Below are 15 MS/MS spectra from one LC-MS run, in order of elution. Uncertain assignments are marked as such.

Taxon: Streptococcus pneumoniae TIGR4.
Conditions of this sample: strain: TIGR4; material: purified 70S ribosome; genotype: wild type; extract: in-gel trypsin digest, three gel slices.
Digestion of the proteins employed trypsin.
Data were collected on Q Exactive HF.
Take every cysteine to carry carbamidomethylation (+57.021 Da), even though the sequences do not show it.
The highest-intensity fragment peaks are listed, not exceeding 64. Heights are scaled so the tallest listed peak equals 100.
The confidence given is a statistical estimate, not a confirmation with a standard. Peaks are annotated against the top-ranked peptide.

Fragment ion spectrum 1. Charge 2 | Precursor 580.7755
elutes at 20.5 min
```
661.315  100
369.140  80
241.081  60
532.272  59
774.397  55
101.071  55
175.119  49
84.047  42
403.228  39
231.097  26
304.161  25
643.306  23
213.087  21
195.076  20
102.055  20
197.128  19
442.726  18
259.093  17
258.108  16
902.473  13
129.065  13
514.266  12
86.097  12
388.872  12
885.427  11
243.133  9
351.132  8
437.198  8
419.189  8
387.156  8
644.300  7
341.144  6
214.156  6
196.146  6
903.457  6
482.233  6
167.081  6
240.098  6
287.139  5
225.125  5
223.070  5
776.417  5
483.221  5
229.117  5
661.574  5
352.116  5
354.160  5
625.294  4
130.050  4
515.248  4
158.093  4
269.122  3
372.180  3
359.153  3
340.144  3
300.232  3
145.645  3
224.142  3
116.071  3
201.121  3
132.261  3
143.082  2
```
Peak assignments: [(175.119, "y1"), (304.161, "y2"), (403.228, "y3"), (532.272, "y4"), (661.315, "y5"), (774.397, "y6"), (259.093, "b2"), (387.156, "b3"), (158.093, "y1-NH3"), (287.139, "y2-NH3"), (514.266, "y4-H2O"), (515.248, "y4-NH3"), (643.306, "y5-H2O"), (885.427, "y7-NH3"), (442.726, "y7-H2O++"), (241.081, "b2-H2O"), (369.140, "b3-H2O"), (102.055, "a1"), (231.097, "a2"), (359.153, "a3"), (201.121, "internal EV-CO"), (225.125, "internal LE-H2O"), (229.117, "internal EV"), (240.098, "internal EQ-H2O"), (243.133, "internal LE"), (258.108, "internal EQ"), (86.097, "imm L/I"), (101.071, "imm Q")]
Sequence: EEQLEEVER, very strong
PTMs: none; Backbone bonds with an ion: 7 of 8

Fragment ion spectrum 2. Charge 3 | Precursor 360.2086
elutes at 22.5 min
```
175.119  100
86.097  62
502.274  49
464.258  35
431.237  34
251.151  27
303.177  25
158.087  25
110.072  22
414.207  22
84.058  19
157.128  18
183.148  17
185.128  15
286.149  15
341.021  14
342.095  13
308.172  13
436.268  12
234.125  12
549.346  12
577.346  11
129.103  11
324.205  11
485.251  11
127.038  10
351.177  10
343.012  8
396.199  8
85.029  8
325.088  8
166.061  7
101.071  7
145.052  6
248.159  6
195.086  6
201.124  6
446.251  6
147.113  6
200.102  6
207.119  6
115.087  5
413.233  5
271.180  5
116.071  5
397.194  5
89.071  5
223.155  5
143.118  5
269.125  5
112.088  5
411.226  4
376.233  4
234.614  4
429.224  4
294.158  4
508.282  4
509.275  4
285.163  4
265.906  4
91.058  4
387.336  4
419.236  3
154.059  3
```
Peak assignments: [(175.119, "y1"), (303.177, "y2"), (431.237, "y3"), (502.274, "y4"), (251.151, "b2"), (308.172, "b3"), (464.258, "b5"), (577.346, "b6"), (286.149, "y2-NH3"), (414.207, "y3-NH3"), (485.251, "y4-NH3"), (446.251, "b5-H2O"), (223.155, "a2"), (436.268, "a5"), (185.128, "internal IA"), (195.086, "internal HG"), (200.102, "internal AQ"), (294.158, "internal HGV"), (351.177, "internal HGVG"), (86.097, "imm L/I"), (101.071, "imm Q"), (110.072, "imm H"), (112.088, "imm R-NH3")]
Sequence: LHGVGIAQQR, very strong
PTMs: none; Backbone bonds with an ion: 7 of 9

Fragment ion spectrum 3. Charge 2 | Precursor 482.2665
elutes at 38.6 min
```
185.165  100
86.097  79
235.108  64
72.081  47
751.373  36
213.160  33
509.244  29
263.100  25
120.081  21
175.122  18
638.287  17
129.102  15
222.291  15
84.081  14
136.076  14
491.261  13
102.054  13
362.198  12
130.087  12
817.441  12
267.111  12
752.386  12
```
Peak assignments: [(175.122, "y1"), (509.244, "y4"), (638.287, "y5"), (751.373, "y6"), (213.160, "b2"), (185.165, "a2"), (72.081, "imm V"), (86.097, "imm L/I"), (102.054, "imm E"), (136.076, "imm Y")]
Sequence: VILEGNYR, very strong
PTMs: none; Backbone bonds with an ion: 4 of 7

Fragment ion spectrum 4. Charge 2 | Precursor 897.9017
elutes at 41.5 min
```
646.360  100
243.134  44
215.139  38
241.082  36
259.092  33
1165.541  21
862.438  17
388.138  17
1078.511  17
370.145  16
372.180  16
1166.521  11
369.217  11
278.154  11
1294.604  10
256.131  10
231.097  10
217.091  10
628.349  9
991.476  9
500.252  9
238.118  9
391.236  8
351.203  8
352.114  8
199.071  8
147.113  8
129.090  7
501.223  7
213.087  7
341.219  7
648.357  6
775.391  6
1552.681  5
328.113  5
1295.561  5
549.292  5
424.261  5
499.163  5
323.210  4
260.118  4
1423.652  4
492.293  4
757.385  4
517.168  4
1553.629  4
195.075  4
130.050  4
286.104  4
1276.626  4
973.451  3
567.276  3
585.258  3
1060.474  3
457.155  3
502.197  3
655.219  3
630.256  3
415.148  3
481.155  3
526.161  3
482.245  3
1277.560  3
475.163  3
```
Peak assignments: [(147.113, "y1"), (278.154, "y2"), (391.236, "y3"), (492.293, "y4"), (646.360, "y6"), (775.391, "y7"), (862.438, "y8"), (991.476, "y9"), (1078.511, "y10"), (1165.541, "y11"), (1294.604, "y12"), (1423.652, "y13"), (1552.681, "y14"), (243.134, "b2"), (372.180, "b3"), (501.223, "b4"), (630.256, "b5"), (628.349, "y6-H2O"), (757.385, "y7-H2O"), (973.451, "y9-H2O"), (1277.560, "y12-NH3"), (215.139, "a2"), (231.097, "internal EE-CO"), (238.118, "internal PGT-H2O"), (241.082, "internal EE-H2O"), (256.131, "internal PGT"), (259.092, "internal EE"), (369.217, "internal PGTI"), (388.138, "internal EEE"), (500.252, "internal PGTIM")]
Sequence: IEEEESSESEPGTIMK, very strong
PTMs: none; Backbone bonds with an ion: 13 of 15

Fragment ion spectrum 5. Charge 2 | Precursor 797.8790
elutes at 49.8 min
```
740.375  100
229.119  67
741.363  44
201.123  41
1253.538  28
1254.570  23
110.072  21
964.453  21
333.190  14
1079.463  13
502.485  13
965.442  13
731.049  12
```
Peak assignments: [(333.190, "y3"), (740.375, "y6"), (964.453, "y8"), (1253.538, "y11"), (229.119, "b2"), (201.123, "a2"), (110.072, "imm H")]
Sequence: VEISSDSHPFYTGR, strong
PTMs: none; Backbone bonds with an ion: 5 of 13

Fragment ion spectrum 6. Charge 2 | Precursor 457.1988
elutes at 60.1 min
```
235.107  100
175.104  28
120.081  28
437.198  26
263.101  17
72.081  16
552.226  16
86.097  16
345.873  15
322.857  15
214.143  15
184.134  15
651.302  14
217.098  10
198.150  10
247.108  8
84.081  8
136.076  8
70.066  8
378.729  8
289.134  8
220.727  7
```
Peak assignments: [(437.198, "y3"), (552.226, "y4"), (651.302, "y5"), (263.101, "b2"), (289.134, "y2-NH3"), (235.107, "a2"), (72.081, "imm V"), (120.081, "imm F")]
Sequence: DFVDMMR, strong
PTMs: none; Backbone bonds with an ion: 3 of 6

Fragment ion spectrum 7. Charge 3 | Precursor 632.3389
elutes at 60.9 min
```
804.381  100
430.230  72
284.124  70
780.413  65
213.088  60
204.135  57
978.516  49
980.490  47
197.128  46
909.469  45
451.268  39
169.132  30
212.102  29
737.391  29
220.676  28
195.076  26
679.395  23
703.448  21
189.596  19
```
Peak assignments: [(204.135, "y2"), (430.230, "y4"), (804.381, "y7"), (737.391, "b7"), (284.124, "internal PEG")]
Sequence: KGHEVSVLAGIPNYPEGK, weak

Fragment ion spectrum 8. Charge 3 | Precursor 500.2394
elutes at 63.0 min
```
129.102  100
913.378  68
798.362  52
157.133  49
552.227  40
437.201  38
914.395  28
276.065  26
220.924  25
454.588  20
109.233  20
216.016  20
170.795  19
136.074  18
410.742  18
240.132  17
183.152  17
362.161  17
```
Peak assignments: [(437.201, "y3"), (552.227, "y4"), (798.362, "y6"), (913.378, "y7"), (157.133, "a2")]
Sequence: IAGSEKDFVDMMR, strong
PTMs: none; Backbone bonds with an ion: 4 of 12

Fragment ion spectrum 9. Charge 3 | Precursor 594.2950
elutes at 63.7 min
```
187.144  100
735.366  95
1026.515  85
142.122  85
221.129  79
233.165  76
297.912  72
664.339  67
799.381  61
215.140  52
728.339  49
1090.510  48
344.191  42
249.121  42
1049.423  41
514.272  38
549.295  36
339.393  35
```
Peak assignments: [(728.339, "y6"), (799.381, "y7"), (1090.510, "y10"), (215.140, "b2"), (664.339, "y6-CH4SO"), (1026.515, "y10-CH4SO"), (344.191, "b3-H2O"), (187.144, "a2")]
Sequence: ITFLDTPGHAAFTSM[Oxidation]R, strong
PTMs: oxidation on M15; Backbone bonds with an ion: 4 of 15

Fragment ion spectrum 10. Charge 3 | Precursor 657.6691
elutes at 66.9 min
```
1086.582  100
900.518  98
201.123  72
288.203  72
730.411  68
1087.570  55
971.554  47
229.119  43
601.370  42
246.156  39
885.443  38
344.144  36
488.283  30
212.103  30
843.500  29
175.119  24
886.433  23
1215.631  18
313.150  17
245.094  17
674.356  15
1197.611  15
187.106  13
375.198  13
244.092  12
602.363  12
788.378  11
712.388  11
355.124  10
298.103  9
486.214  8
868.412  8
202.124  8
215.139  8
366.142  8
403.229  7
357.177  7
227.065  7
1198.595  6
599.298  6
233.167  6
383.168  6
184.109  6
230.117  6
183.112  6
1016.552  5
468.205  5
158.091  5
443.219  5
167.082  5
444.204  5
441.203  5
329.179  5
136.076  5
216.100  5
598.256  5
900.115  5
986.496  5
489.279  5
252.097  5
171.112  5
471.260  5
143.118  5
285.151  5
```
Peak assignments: [(175.119, "y1"), (288.203, "y2"), (403.229, "y3"), (674.356, "y6"), (788.378, "y7"), (885.443, "y8"), (443.219, "y8++"), (986.496, "y9"), (599.298, "y11++"), (158.091, "y1-NH3"), (868.412, "y8-NH3"), (383.168, "b4-H2O")]
Sequence: GNQTIFLPNTPNGVDDIR, strong
PTMs: none; Backbone bonds with an ion: 8 of 17
Probably mixed in: VEDAGLEILEAR (2+), giving b2 229.119, y2 246.156, b3 344.144, y3 375.198, y4 488.283, y5 601.370, y6 730.411, y7 843.500, y8 900.518, y9 971.554, y10 1086.582

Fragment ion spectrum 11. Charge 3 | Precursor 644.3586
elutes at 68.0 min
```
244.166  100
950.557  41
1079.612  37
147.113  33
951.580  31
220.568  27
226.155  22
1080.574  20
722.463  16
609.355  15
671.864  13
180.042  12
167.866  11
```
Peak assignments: [(147.113, "y1"), (244.166, "y2"), (722.463, "b6"), (1079.612, "b9"), (226.155, "y2-H2O")]
Sequence: RPELLLLDEHTAALDPK, strong
PTMs: none; Backbone bonds with an ion: 4 of 16

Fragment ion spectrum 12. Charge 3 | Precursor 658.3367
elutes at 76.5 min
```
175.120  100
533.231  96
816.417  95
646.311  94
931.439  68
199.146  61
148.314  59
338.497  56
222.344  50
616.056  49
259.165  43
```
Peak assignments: [(175.120, "y1"), (533.231, "y4"), (646.311, "y5"), (816.417, "y7"), (931.439, "y8")]
Sequence: AATANITSNVVDGLLENDR, strong
PTMs: none; Backbone bonds with an ion: 5 of 18

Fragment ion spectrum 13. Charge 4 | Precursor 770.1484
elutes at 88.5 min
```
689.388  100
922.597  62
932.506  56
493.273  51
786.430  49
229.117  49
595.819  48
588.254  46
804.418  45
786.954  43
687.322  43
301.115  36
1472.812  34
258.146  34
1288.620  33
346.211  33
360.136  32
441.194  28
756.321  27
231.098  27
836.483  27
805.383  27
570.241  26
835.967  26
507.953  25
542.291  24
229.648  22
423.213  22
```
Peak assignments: [(346.211, "y3"), (493.273, "y4"), (689.388, "y6"), (804.418, "y7"), (932.506, "y8"), (1472.812, "y13"), (786.430, "y14++"), (835.967, "y15++"), (229.117, "b2"), (588.254, "b5"), (687.322, "b6"), (258.146, "y2-NH3"), (441.194, "b4-H2O"), (570.241, "b5-H2O"), (231.098, "internal TE"), (360.136, "internal TEE")]
Sequence: DLTEEVYSVADGQVVALEQVKDPVFAQK, strong
PTMs: none; Backbone bonds with an ion: 11 of 27

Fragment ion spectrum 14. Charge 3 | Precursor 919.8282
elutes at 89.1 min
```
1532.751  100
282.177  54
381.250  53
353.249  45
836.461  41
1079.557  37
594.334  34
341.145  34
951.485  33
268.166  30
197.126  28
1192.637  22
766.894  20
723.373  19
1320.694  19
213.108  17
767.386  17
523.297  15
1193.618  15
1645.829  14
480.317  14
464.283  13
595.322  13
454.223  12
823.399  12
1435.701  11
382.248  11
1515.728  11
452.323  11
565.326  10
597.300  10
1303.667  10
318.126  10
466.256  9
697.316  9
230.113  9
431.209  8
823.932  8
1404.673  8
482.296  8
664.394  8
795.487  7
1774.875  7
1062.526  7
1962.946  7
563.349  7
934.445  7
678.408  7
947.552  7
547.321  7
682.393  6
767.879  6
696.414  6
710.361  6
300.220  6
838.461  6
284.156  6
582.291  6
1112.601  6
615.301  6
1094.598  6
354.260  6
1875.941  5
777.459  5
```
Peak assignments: [(523.297, "y4"), (594.334, "y5"), (723.373, "y6"), (836.461, "y7"), (951.485, "y8"), (1079.557, "y9"), (1192.637, "y10"), (1320.694, "y11"), (1435.701, "y12"), (1532.751, "y13"), (766.894, "y13++"), (1645.829, "y14"), (1774.875, "y15"), (1875.941, "y16"), (1962.946, "y17"), (197.126, "b2"), (268.166, "b3"), (381.250, "b4"), (480.317, "b5"), (795.487, "b8"), (1112.601, "b11"), (934.445, "y8-NH3"), (1062.526, "y9-NH3"), (1303.667, "y11-NH3"), (1515.728, "y13-NH3"), (563.349, "b6-H2O"), (664.394, "b7-H2O"), (1094.598, "b11-H2O"), (452.323, "a5"), (318.126, "internal STE"), (341.145, "internal PDQ"), (431.209, "internal LSTE"), (482.296, "internal PALVT"), (697.316, "internal PDQLQD")]
Sequence: VPALVTTLSTELPDQLQDLEAGYRK, very strong
PTMs: none; Backbone bonds with an ion: 18 of 24

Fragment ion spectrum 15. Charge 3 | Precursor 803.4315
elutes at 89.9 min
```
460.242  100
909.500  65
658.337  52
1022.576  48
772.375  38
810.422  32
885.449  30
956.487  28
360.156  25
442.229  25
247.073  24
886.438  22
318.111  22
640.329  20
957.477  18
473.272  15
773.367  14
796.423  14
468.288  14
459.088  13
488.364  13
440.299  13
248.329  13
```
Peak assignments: [(460.242, "y4"), (658.337, "y6"), (772.375, "y7"), (885.449, "y8"), (956.487, "y9"), (468.288, "b5"), (810.422, "b8"), (909.500, "b9"), (1022.576, "b10"), (442.229, "y4-H2O"), (640.329, "y6-H2O"), (247.073, "internal MD"), (318.111, "internal MDA"), (360.156, "internal IMD")]
Sequence: IPSAVLNDVIMDAIAINPTPTDK, strong
PTMs: none; Backbone bonds with an ion: 9 of 22